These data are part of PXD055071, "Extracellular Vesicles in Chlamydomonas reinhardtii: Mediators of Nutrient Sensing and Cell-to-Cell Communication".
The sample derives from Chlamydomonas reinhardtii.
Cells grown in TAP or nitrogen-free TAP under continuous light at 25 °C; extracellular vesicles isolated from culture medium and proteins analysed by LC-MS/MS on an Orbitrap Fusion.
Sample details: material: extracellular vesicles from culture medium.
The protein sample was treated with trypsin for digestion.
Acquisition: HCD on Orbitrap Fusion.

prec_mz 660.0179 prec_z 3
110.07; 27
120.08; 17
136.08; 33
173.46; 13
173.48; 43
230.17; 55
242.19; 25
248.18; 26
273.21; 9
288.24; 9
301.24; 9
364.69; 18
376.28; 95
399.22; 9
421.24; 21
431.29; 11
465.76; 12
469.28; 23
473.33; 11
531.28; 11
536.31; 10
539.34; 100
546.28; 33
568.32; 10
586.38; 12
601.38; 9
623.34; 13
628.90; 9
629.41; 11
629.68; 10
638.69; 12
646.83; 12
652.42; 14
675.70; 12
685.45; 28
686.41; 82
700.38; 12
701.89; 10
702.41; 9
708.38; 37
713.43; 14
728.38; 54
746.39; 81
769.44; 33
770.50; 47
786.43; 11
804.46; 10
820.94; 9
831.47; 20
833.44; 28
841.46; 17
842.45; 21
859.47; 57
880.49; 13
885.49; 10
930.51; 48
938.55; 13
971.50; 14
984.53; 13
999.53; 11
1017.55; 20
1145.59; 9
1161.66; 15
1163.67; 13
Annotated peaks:
ion	m/z
F immonium	120.08
Y immonium	136.08
intact tag	230.17
y1	376.28
y2	539.34
b3	546.28
p-CH4SO³⁺	638.69
y3	686.41
y10-NH3²⁺	708.38
b5-H2O	728.38
b5	746.39
y4	833.44
b6-H2O	841.46
b6-NH3	842.45
b6	859.47
b7	930.51
y6-CH4SO	984.53
b8-H2O	999.53
b8	1017.55
Rank 1: [TMT6plex]-SNDLSLASQM[Oxidation]FYK[TMT6plex] (prob. 0.99)
Modified residues: a TMT 6/10/11-plex tag on the N-terminus, oxidation on M10 and a TMT 6/10/11-plex tag on K13
Formula: C82[13C]8H142N18[15N]2O27S
Calculated monoisotopic mass: 1977.0283 Da
Matched intensity: 54%
Source protein: Uncharacterized protein (CHLRE_17g728150v5, A8J6T1)
Neutral mass: 1977.032 Da
Order taken from the database: S1-D3, L4-S5